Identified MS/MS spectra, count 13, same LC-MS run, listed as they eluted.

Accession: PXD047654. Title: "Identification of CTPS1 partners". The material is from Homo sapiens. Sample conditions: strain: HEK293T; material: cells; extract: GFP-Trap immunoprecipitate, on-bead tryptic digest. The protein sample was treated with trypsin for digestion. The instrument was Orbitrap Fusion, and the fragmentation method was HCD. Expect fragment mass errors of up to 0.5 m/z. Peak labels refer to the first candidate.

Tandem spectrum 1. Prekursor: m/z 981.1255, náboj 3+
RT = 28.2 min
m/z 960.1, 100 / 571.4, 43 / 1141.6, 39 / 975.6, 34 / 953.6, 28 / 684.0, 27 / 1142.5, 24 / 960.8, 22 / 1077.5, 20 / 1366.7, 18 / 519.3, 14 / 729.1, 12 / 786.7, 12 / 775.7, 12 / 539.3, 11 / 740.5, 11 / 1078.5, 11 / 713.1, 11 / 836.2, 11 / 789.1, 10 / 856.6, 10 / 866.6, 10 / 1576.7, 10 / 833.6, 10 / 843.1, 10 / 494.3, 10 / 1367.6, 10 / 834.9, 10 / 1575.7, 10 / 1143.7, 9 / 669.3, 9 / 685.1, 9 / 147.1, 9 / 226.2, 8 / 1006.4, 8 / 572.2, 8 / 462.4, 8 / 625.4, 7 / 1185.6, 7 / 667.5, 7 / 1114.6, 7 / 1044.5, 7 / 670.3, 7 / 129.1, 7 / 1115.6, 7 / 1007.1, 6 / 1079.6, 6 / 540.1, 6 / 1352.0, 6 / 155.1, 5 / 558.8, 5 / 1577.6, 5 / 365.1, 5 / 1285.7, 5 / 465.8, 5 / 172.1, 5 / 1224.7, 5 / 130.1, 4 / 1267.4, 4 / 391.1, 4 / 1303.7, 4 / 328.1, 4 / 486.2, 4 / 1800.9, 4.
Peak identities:
571.4 y13++
1141.6 y13
684.0 y16++
1142.5 y13 iso1
1366.7 y16
519.3 y5
539.3 b6-NH3
740.5 b8
856.6 b19-H2O++
1576.7 b17 iso1
833.6 y9
494.3 y11++
1367.6 y16 iso1
1575.7 b17
669.3 b7
147.1 y1
1006.4 b23++
462.4 y4
1185.6 b13
1114.6 b12
1044.5 y12
129.1 y1-H2O
365.1 y3
465.8 y10++
1800.9 b20
Best match: AEAGRALASGTEASSTDPGAPGGPGGAEGPM(ox)AK - 0.90
Modified residues: oxidation on M31; Formula: C119H193N37O48S; Residues whose order the peaks leave open: A1-L7, S9-E12, S14-D17, P18-A20, G25-E28, M31-A32

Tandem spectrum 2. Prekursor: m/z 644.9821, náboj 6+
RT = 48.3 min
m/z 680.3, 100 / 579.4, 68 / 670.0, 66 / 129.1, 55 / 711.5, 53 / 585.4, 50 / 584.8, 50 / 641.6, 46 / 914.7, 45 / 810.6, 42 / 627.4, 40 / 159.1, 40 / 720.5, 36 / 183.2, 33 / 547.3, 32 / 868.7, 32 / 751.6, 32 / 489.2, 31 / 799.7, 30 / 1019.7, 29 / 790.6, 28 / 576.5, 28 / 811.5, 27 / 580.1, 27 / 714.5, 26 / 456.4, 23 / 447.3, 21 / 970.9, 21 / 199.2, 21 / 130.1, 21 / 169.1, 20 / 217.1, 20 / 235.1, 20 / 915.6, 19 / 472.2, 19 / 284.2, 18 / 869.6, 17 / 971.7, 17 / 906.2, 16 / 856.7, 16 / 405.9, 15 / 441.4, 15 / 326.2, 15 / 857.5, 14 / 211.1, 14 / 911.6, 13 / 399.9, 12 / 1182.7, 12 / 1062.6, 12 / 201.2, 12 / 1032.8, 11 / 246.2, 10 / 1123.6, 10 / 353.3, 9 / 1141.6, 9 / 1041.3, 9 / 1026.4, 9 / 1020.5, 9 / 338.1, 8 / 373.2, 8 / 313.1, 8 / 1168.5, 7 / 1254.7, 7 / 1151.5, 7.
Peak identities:
680.3 y18+++ or b20+++
670.0 b13++
129.1 y1-H2O
584.8 b11++
641.6 b12++
914.7 b18++
720.5 b14++
183.2 b2-NH3
1019.7 y18++ or b20++
456.4 y7++
447.3 y3
284.2 y2
911.6 y7
399.9 y6++
1123.6 y9-H2O
1141.6 y9
1026.4 y8
1168.5 b11
1254.7 y10
1151.5 b11-NH3
Best match: KAVTDTHENGDLGTASETPLDDGASKLDDLHTLYHK - 0.99
Modified residues: none; Formula: C164H258N46O62; Residues whose order the peaks leave open: K1-D11, A15-T18, P19-K26, H31-L33, H35-K36

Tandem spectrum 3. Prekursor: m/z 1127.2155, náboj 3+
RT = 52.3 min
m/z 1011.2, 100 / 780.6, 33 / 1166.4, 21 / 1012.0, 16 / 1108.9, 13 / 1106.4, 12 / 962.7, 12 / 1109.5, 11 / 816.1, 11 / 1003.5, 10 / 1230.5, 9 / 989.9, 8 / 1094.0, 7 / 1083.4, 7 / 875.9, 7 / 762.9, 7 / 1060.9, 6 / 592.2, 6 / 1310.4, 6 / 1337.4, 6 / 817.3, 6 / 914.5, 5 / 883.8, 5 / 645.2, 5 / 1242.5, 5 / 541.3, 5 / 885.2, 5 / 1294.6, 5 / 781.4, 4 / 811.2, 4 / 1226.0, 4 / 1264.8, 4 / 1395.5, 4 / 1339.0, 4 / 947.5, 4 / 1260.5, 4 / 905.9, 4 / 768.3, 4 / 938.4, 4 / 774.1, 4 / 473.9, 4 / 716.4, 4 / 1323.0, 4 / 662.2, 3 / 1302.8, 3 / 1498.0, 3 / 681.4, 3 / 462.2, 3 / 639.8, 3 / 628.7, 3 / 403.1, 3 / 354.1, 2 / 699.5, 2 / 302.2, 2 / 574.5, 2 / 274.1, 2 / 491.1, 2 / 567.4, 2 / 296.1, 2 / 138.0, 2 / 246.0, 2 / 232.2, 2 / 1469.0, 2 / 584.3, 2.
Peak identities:
1011.2 y22++
780.6 y17++
1166.4 y26++
1108.9 y24++
1106.4 b10
962.7 y21++
816.1 y18++
1003.5 b32+++
1230.5 y27++
592.2 b5
645.2 b6-H2O
541.3 y11++
1294.6 y28++
1260.5 b12
491.1 b4
Best match: (ac)-M(ox)DGETAEEQGGPVPPPVAPGGPGLGGAPGGRREPK - 0.90
Modified residues: acetylation on the N-terminus and oxidation on M1; Formula: C143H227N43O50S; Residues whose order the peaks leave open: M1-E4, A6-E7, P15-V17, P19-L24, G25-R32, E33-K35

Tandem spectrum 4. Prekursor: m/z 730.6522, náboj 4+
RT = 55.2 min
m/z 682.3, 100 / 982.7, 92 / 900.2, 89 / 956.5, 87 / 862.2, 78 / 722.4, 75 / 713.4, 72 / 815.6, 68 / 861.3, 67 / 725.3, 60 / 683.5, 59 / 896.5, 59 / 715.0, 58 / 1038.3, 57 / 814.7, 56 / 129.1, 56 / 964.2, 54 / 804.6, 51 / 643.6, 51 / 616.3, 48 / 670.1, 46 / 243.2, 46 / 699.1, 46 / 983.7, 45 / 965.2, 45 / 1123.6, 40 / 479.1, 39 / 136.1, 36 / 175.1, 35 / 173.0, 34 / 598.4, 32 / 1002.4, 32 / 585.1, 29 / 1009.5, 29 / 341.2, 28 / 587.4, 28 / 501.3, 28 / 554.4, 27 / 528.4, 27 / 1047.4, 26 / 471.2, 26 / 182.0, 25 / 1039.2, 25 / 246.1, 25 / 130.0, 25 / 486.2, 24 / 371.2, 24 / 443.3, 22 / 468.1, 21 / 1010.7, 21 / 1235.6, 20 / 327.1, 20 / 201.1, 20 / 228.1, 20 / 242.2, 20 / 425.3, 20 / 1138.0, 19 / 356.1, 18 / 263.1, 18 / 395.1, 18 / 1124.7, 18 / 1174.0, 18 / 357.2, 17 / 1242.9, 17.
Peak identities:
682.3 y5
982.7 y16++
956.5 b9
861.3 y14++
896.5 y7
1123.6 y9
175.1 y1
173.0 b2
1009.5 y8
501.3 a5
554.4 y4
1010.7 y8 iso1
425.3 y3
1124.7 y9 iso1
Best match: TAVKELSVQNQDLIEKNLTLQEHLR - 0.90
Modified residues: none; Formula: C126H215N37O42; Residues whose order the peaks leave open: T1-A2, V3-Q9, N10-Q11, D12-K16, T19-L20, H23-L24

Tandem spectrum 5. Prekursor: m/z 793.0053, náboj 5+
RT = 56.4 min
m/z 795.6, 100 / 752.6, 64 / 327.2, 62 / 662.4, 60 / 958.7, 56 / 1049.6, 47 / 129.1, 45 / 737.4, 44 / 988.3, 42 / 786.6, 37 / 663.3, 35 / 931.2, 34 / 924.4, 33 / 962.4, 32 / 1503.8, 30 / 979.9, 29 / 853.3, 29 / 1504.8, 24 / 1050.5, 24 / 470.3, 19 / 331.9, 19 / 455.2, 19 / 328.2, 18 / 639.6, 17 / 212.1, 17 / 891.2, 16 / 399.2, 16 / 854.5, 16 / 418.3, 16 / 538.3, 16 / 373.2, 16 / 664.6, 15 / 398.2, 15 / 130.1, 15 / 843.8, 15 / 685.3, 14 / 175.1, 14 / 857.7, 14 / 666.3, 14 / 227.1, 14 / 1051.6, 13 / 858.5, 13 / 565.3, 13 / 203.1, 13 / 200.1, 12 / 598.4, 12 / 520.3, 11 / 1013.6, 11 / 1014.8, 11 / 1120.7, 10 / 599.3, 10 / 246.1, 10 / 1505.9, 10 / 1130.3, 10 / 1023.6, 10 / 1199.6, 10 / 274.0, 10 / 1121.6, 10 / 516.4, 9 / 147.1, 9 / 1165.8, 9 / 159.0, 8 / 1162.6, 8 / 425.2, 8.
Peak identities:
795.6 b16++
752.6 y14++
662.4 y6
958.7 b19++
1049.6 y10
129.1 y1-H2O
737.4 b7
988.3 y19++
931.2 y18++
962.4 y9
1503.8 y14
1504.8 y14 iso1
1050.5 y10 iso1
331.9 y6++
639.6 b19+++
418.3 y4
538.3 b5
373.2 b4-H2O
175.1 a2
666.3 b6
565.3 y5
203.1 b2
520.3 b5-H2O
1120.7 b11
246.1 y2
1130.3 b23++
1023.6 y20++
147.1 y1
1165.8 b24++
1162.6 y11
Best match: TTSTFKAPASKPETAAPNDANGTAKPPFLSGENPFATVK - 0.99
Modified residues: none; Formula: C176H274N46O58; Residues whose order the peaks leave open: S3-F5, P8-K11, P12-A16, P17-D19, G22-T23, P26-F28, G31-N33, A36-T37

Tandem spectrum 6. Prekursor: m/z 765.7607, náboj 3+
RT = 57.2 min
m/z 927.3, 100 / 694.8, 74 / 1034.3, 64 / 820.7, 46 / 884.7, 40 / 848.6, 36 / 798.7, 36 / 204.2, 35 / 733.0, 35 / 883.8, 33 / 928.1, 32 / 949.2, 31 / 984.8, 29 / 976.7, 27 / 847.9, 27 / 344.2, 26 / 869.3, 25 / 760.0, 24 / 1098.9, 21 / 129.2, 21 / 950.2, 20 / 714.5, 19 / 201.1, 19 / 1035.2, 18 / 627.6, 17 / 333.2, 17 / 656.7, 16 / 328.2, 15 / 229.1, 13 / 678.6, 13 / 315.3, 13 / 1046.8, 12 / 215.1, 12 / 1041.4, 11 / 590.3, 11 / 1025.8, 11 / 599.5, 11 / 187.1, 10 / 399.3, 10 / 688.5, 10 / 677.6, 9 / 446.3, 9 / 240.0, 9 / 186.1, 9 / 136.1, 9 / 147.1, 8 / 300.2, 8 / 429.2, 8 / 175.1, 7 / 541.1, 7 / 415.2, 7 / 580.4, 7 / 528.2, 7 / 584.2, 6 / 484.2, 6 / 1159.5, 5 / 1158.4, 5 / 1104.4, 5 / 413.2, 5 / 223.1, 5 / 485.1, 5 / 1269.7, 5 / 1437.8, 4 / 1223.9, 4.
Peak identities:
694.8 y19+++
820.7 y15++
884.7 y16++
204.2 y2
733.0 y20+++
949.2 y17++
984.8 y18++
344.2 y6++
869.3 b8
760.0 p-H2O+++
1098.9 y20++
333.2 y3
656.7 y18+++
328.2 b3
678.6 y12++
1046.8 b19++
215.1 b2
1041.4 y19++
590.3 y16+++
187.1 a2 or y2-NH3
399.3 b4
446.3 y4
186.1 y2-H2O
147.1 y1
300.2 a3
429.2 y4-NH3
528.2 b5
Best match: VDLAEKNVASPSRIQQIIEGK - 0.99
Modified residues: none; Formula: C99H171N29O33; Residues whose order the peaks leave open: N7-V8, S10-Q15, Q16-I17

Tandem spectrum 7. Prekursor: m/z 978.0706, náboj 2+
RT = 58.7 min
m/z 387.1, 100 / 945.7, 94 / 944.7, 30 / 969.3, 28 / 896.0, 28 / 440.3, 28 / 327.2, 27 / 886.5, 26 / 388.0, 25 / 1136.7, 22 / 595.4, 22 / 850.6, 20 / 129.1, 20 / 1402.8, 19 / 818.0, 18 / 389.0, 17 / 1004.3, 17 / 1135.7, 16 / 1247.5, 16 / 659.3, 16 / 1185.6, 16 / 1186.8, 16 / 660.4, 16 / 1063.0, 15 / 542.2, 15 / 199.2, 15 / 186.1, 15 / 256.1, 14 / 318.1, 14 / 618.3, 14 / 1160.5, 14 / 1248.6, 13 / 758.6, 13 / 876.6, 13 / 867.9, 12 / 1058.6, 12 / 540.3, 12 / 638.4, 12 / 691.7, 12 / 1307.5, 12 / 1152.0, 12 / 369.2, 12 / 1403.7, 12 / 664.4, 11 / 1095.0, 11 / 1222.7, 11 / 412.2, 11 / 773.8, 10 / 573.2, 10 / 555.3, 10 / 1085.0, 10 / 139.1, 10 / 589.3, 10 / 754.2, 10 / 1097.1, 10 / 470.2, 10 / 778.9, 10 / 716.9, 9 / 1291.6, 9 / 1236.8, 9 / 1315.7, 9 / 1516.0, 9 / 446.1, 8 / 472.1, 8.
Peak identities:
945.7 y8
969.3 p-H2O++
440.3 b5
327.2 b4
850.6 y15++
129.1 y1-H2O
1402.8 y12
186.1 y2-H2O
256.1 b3
758.6 y13++
1058.6 y9
1403.7 y12 iso1
1222.7 b12-H2O
1315.7 y11
1516.0 y13
446.1 y4
Best match: AIAALISEKLETLRNQGK - 0.99
Modified residues: none; Formula: C85H151N25O27; Residues whose order the peaks leave open: A1-A3, E8-K9, E11-R14, N15-K18

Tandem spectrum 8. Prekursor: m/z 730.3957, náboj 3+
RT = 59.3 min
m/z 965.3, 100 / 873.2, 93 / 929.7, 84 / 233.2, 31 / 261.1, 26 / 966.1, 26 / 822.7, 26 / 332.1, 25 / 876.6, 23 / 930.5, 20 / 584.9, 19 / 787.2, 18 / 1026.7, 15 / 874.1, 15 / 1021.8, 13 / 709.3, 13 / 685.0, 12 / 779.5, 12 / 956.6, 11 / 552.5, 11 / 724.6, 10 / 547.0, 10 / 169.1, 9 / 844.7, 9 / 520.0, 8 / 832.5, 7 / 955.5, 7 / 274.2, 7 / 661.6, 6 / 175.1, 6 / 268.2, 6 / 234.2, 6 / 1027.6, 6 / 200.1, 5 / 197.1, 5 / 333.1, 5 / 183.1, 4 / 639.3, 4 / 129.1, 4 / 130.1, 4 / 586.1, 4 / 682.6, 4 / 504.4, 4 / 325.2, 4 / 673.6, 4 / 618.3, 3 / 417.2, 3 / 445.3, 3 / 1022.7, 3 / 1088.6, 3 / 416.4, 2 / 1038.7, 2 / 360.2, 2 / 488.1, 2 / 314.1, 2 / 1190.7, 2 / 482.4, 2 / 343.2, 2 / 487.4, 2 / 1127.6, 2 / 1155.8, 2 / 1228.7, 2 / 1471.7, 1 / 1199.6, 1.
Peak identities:
965.3 y17++
873.2 y15++
929.7 y16++
233.2 a2
261.1 b2
822.7 y14++
332.1 b3
787.2 y13++
1021.8 y18++
724.6 p-H2O+++
274.2 y2
175.1 y1
504.4 y4
618.3 y5
445.3 b4
1088.6 y9
360.2 y6++
314.1 b3-H2O
Best match: M(ox)LAITANTLRQQLTNTEVR - 0.99
Modified residues: oxidation on M1; Formula: C91H161N29O31S; Residues whose order the peaks leave open: N7-R10, Q11-L13, T16-E17

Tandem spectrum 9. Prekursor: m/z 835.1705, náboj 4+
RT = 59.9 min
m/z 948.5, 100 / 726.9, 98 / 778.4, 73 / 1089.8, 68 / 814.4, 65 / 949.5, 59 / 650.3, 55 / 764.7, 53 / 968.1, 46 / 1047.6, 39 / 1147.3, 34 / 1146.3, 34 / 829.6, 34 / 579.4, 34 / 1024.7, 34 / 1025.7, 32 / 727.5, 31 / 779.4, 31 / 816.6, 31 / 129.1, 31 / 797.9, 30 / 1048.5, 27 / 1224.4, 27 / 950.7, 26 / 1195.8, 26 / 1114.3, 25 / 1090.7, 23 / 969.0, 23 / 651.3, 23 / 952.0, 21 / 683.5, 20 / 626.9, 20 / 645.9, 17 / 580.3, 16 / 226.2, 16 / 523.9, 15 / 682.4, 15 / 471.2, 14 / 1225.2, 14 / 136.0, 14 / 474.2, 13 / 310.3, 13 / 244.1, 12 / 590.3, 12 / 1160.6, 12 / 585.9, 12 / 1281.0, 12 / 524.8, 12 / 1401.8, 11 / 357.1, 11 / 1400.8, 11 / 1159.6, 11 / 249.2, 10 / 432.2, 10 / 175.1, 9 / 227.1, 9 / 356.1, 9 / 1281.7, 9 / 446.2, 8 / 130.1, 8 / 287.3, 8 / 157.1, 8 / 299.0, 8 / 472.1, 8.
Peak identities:
948.5 y8
726.9 b19+++
778.4 y6
1089.8 b19++
949.5 y8 iso1
650.3 y5
764.7 b20+++
1047.6 y9
1146.3 b20++
579.4 y4
779.4 y6 iso1
1048.5 y9 iso1
1224.4 b22++
1195.8 b21++
1114.3 y19-H2O++
651.3 y5 iso1
580.3 y4 iso1
226.2 b2-H2O or b4-H2O++
136.0 immonium Y
244.1 b2
1160.6 y10
1281.0 b23++
432.2 y3
175.1 y1
446.2 y7++
157.1 y1-H2O
Best match: KDPQGLGLHFYKHGEPEEDIVGLQAFQER - 0.90
Modified residues: none; Formula: C150H225N41O46; Residues whose order the peaks leave open: K1-D2, P3-D19, Q27-E28

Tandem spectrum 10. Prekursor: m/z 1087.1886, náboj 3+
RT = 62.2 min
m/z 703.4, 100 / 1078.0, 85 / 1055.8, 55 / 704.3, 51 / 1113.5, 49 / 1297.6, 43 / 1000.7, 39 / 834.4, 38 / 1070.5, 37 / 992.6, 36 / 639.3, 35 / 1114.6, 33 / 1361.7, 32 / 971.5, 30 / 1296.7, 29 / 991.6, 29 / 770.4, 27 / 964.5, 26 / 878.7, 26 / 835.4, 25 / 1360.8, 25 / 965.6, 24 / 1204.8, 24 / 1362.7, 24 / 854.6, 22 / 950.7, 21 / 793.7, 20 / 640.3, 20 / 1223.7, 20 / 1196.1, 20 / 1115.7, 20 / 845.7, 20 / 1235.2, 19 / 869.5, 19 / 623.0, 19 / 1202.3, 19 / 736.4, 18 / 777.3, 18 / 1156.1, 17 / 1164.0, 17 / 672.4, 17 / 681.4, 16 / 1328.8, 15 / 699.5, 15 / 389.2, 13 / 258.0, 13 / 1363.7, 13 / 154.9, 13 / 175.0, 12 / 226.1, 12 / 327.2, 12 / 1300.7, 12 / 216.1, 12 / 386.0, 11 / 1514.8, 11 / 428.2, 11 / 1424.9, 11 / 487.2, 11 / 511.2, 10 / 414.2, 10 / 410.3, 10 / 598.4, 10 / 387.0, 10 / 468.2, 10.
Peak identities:
703.4 y6
704.3 y6 iso1
1113.5 b11 or b22++
1000.7 b10
834.4 y7
835.4 y7 iso1
1360.8 y12
1204.8 b24-H2O++
950.7 b19++
793.7 b16++
869.5 b9-H2O
1164.0 b23++
258.0 b3
175.0 y1
1514.8 b15
1424.9 y26++
Best match: AADGPGDRFIIGESQAGEQPTQTVMPGQVM(ox)R - 0.85; alternatively another sequence or form - 0.15
Modified residues: oxidation on M30; Formula: C136H219N41O48S2; Residues whose order the peaks leave open: A1-D3, G4-P5, G6-I10, I11-Q15, G17-Q19, P20-T23, P26-M30

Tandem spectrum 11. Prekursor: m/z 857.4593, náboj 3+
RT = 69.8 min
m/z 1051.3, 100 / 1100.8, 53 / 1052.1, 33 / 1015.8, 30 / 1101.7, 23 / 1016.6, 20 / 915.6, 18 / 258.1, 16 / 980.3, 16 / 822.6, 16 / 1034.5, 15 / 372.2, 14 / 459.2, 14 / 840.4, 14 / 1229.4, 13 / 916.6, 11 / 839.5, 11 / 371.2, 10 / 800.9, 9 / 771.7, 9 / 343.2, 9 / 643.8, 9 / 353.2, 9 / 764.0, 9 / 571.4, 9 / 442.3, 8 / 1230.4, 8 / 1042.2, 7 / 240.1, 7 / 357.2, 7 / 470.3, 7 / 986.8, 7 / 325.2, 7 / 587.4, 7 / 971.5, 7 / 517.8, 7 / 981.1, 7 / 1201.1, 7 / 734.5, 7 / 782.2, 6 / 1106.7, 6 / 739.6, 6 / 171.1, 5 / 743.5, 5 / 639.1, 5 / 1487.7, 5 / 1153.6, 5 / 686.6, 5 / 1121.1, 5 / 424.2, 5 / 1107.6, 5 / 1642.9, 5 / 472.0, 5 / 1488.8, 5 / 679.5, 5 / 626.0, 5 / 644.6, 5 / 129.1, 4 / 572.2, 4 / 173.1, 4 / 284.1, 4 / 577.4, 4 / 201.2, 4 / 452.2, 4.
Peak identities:
1051.3 y19++
1100.8 y20++
1015.8 y18++
915.6 y16++
258.1 b3
980.3 y17++
822.6 y15++
372.2 y4
459.2 y5
1229.4 y23++
371.2 b4
800.9 y22+++
771.7 y21+++
343.2 a4
353.2 b4-H2O
1042.2 y19-H2O++
240.1 b3-H2O
470.3 b5
587.4 y6
171.1 b2
1487.7 y14
1642.9 b15
1488.8 y14 iso1
129.1 y1-H2O
452.2 b5-H2O
Best match: LGSLVAAEWRPEEGFVELKSPAGK - 0.99
Modified residues: none; Formula: C117H184N30O35; Residues whose order the peaks leave open: P11-F15, V16-L18, P21-K24

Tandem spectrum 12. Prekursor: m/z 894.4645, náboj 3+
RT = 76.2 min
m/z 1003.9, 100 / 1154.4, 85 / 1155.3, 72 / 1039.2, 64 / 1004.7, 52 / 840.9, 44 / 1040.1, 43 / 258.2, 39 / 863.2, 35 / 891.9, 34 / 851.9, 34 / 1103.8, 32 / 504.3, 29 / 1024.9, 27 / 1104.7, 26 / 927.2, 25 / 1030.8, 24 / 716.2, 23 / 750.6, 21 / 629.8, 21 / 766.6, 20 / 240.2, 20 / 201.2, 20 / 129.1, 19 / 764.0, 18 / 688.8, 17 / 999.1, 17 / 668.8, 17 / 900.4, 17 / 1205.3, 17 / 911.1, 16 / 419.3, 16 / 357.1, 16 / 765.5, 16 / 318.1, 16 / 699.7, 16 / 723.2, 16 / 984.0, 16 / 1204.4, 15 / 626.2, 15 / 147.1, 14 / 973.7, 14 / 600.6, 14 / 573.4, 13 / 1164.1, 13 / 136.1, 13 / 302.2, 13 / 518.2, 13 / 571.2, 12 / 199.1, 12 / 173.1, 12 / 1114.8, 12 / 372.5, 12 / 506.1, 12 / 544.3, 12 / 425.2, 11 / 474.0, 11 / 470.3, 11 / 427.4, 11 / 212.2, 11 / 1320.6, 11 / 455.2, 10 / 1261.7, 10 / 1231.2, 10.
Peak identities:
1003.9 y19++
1154.4 y22++
1039.2 y20++
258.2 b3-H2O
863.2 y16++
1103.8 y21++
504.3 y5
750.6 b15++
766.6 y7
129.1 y1-H2O
764.0 y14++
357.1 b4-H2O
318.1 y4
147.1 y1
136.1 immonium Y
302.2 y6++
Best match: SSTVTEAPIAVVTSRTSEVYVWGGGK - 0.90
Modified residues: none; Formula: C118H189N31O40; Residues whose order the peaks leave open: S1-V4, P8-A10, T13-R15, T16-V19

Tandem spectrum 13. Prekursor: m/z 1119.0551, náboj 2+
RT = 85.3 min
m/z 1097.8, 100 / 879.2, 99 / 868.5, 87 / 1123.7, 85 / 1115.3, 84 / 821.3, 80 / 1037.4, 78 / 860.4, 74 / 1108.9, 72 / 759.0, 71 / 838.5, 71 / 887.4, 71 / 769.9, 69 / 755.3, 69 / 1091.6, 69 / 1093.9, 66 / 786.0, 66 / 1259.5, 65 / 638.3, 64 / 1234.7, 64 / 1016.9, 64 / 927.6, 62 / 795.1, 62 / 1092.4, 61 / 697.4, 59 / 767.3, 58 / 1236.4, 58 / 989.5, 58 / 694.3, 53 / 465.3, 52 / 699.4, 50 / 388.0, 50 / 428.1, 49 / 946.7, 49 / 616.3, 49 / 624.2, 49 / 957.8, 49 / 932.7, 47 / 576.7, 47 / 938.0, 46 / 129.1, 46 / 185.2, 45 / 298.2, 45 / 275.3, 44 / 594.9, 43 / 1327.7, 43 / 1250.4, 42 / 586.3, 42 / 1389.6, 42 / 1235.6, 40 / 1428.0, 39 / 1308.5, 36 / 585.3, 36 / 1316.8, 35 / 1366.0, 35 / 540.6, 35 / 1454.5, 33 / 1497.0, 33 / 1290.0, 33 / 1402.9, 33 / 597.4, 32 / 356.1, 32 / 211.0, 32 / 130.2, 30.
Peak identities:
638.3 y5
1234.7 y10
388.0 y3
185.2 b2
298.2 b3
275.3 y2
1235.6 y10 iso1
Best match: ALIELNM(ox)DSPEELQSYIQK - 0.90
Modified residues: oxidation on M7; Formula: C97H157N23O35S; Residues whose order the peaks leave open: A1-L2, E4-S9, P10-Q14, S15-Y16, Q18-K19